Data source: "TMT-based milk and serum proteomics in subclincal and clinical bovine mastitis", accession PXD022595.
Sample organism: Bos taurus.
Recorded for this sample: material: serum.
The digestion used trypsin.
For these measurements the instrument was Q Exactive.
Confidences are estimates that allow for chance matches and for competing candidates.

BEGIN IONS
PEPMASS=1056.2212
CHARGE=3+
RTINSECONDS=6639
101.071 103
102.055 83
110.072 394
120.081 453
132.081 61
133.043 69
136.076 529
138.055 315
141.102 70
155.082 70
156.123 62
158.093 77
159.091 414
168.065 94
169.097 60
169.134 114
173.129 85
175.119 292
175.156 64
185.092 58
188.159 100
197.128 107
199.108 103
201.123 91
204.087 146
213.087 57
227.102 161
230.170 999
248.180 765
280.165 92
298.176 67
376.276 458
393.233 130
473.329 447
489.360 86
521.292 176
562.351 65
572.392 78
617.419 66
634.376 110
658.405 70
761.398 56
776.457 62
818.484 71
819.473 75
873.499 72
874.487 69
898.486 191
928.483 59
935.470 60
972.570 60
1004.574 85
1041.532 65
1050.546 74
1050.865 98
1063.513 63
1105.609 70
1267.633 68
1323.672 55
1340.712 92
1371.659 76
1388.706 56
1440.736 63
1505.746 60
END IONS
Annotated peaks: y1 at 175.119, y12 at 1340.712, y15²⁺ at 898.486, y22²⁺ at 1323.672, b1 at 393.233, b2 at 521.292, b3 at 634.376, b9 at 1371.659, y1-NH3 at 158.093, parent-NH3³⁺ at 1050.546, Q immonium at 101.071, H immonium at 110.072, F immonium at 120.081, Y immonium at 136.076, W immonium at 159.091, whole tag at 230.170
Sequence: [TMT6plex]-YQIWTSFTDWLRPGFQTVVHSVNR (prob. 0.90)
Formula: C145[13C]4H217N38[15N]O38
Theoretical neutral mass: 3165.6351 Da
Backbone bonds with an ion: 6 of 23
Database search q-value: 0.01
Source protein: Complement factor I (CFI, A0A3Q1MIF4)
Species: Bos taurus